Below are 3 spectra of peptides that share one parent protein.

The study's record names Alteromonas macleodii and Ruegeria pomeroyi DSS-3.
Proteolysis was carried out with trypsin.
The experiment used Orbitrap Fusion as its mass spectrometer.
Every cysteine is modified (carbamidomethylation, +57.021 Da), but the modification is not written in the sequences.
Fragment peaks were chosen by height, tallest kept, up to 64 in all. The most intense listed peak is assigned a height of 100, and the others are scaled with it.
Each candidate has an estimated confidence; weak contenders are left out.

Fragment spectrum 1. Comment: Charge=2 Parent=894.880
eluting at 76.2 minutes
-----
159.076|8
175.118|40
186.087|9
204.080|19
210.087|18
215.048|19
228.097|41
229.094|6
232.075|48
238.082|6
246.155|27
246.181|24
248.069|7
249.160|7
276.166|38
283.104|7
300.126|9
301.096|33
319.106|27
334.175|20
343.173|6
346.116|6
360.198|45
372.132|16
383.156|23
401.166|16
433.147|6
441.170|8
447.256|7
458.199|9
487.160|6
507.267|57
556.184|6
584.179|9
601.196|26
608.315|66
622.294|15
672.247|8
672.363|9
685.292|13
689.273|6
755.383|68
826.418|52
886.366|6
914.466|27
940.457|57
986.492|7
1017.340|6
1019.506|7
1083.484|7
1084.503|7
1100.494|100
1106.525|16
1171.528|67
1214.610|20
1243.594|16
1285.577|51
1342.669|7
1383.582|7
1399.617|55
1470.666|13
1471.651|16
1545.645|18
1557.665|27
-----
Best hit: ACSANNACNAFTFNAR
Chance of being right: 0.99
Marked peaks: [(175.118, "y1"), (246.155, "y2"), (360.198, "y3"), (507.267, "y4"), (608.315, "y5"), (755.383, "y6"), (826.418, "y7"), (940.457, "y8"), (1100.494, "y9"), (1171.528, "y10"), (1285.577, "y11"), (1399.617, "y12"), (1470.666, "y13"), (232.075, "b2"), (319.106, "b3"), (689.273, "b7"), (343.173, "y3-NH3"), (301.096, "b3-H2O"), (372.132, "b4-H2O"), (487.160, "b5-NH3"), (672.247, "b7-NH3"), (1017.340, "b10-NH3"), (204.080, "a2"), (886.366, "precursor-NH3++"), (159.076, "internal SA"), (186.087, "internal AN"), (229.094, "internal NN"), (248.069, "internal CS"), (346.116, "internal NAC"), (433.147, "internal CSAN")]
Probably co-isolated: AVYLQTQAGNAPALDTR [z=2] - y2 276.166, b3 334.175, y6 672.363, y9 914.466, b12 1214.610, y13 1342.669

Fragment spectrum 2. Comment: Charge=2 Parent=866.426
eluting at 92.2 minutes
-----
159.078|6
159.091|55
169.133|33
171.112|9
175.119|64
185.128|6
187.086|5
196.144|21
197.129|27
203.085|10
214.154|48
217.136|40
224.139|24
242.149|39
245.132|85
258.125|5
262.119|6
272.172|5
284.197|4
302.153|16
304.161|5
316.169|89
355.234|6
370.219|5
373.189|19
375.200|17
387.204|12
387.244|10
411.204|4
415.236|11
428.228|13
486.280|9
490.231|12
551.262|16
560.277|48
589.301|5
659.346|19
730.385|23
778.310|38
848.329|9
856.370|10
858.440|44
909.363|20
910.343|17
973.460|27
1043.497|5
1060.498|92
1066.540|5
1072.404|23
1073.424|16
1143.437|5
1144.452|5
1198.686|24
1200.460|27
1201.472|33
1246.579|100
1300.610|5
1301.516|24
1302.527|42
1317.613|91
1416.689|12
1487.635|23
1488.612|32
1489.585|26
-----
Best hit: LMAVAWSDQAVGQAER
Chance of being right: 0.99
Marked peaks: [(175.119, "y1"), (304.161, "y2"), (375.200, "y3"), (560.277, "y5"), (659.346, "y6"), (730.385, "y7"), (858.440, "y8"), (973.460, "y9"), (1060.498, "y10"), (1246.579, "y11"), (1317.613, "y12"), (1416.689, "y13"), (245.132, "b2"), (316.169, "b3"), (415.236, "b4"), (486.280, "b5"), (217.136, "a2"), (387.244, "a4"), (171.112, "internal AV"), (203.085, "internal MA"), (242.149, "internal AVA"), (258.125, "internal AW"), (302.153, "internal MAV"), (373.189, "internal MAVA"), (428.228, "internal AVAW"), (159.091, "imm. W")]

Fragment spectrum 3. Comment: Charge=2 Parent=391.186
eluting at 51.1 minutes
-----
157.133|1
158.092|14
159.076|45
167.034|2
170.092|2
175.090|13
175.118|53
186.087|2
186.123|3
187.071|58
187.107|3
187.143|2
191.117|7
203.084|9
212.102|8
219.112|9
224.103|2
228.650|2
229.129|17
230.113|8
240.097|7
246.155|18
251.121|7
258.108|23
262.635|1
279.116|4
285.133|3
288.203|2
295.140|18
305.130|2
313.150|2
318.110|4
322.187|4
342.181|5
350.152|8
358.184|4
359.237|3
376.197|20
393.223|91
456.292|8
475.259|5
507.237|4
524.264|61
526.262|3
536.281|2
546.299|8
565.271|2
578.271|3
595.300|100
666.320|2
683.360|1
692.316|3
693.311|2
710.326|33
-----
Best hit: ADAMFAR
Chance of being right: 0.99
Marked peaks: [(175.118, "y1"), (246.155, "y2"), (393.223, "y3"), (524.264, "y4"), (262.635, "y4++"), (595.300, "y5"), (710.326, "y6"), (187.071, "b2"), (258.108, "b3"), (158.092, "y1-NH3"), (229.129, "y2-NH3"), (376.197, "y3-NH3"), (507.237, "y4-NH3"), (578.271, "y5-NH3"), (692.316, "y6-H2O"), (240.097, "b3-H2O"), (159.076, "a2"), (230.113, "a3"), (175.090, "internal AM-CO"), (191.117, "internal FA-CO"), (203.084, "internal AM"), (219.112, "internal FA"), (251.121, "internal MF-CO"), (279.116, "internal MF"), (318.110, "internal DAM"), (350.152, "internal AMF")]

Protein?
PAN domain protein (SPO0133, Q5LWT4, Ruegeria pomeroyi).